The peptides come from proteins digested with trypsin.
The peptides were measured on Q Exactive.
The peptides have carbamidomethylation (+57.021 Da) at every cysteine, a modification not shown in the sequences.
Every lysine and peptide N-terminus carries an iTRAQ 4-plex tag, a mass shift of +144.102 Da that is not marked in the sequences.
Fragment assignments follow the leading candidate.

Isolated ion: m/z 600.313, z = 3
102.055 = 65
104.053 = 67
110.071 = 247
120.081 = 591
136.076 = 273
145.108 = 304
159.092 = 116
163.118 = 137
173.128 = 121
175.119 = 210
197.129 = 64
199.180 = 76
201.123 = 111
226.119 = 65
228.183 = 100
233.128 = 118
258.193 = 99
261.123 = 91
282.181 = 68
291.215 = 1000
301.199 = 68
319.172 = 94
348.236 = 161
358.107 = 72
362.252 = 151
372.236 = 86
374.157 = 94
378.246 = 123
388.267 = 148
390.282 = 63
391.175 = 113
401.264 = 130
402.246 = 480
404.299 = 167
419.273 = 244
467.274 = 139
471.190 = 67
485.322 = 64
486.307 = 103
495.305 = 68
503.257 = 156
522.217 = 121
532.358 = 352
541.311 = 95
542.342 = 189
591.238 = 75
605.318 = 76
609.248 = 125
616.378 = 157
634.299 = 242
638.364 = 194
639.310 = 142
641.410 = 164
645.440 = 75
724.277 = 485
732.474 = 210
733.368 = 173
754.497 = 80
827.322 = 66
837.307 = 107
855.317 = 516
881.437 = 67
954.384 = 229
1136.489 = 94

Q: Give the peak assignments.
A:
291.215 y1+
419.273 y2+
532.358 y3+
645.440 y4+
732.474 y5+
391.175 b2+
522.217 b3+
609.248 b4+
724.277 b5+
855.317 b6+
954.384 b7+
401.264 y2-H2O+
402.246 y2-NH3+
591.238 b4-H2O+
837.307 b6-H2O+
1136.489 b9-H2O+
827.322 a6+
104.053 Imm-M
145.108 tag ion

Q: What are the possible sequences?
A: MDMSN(deam)MVLSLIQK - 0.99